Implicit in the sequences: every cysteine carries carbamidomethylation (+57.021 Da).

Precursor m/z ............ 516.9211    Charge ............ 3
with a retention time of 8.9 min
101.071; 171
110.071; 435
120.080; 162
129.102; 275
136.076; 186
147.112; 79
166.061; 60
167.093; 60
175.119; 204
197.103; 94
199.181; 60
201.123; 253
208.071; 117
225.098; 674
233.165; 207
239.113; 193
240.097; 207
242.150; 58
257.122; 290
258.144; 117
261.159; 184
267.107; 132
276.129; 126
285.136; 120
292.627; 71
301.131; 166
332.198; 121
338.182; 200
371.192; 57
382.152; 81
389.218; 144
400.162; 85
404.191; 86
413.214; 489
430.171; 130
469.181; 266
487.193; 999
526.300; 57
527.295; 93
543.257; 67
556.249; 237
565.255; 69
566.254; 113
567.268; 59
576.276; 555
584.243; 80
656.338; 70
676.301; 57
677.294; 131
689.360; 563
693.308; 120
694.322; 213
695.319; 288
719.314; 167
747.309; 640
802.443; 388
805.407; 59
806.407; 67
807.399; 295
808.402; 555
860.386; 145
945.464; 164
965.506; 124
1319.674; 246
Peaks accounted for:
ion	m/z
Imm-H	110.071
Imm-F	120.080
y1-H2O	129.102
Imm-Y	136.076
y1	147.112
int(HE-CO)	239.113
y2-H2O	258.144
int(HE)	267.107
b2	285.136
b5++	292.627
int(YH)	301.131
b3-H2O	382.152
b3	400.162
y3	413.214
int(YHE)	430.171
b4-H2O	469.181
b4	487.193
int(LLYH)	527.295
int(LYHE)	543.257
a5	556.249
y4	576.276
b5	584.243
y5	689.360
a6	719.314
b6	747.309
y6	802.443
b7	860.386
y7	965.506
ID: HFDSPYLLYHEK
Confidence in the match: 0.99
Modified residues: none
Elemental formula: C74H101N17O20
Monoisotopic mass: 1547.7409 Da
Error: +0.4 ppm
Matched intensity: 54%
Backbone bonds with an ion: 9 of 11
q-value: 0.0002
Observed mass: 1547.741 Da

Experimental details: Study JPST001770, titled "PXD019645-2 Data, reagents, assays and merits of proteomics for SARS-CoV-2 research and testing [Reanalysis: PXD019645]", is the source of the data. Proteolytic enzyme: trypsin. The mass spectrometer used for acquisition was Orbitrap Fusion Lumos.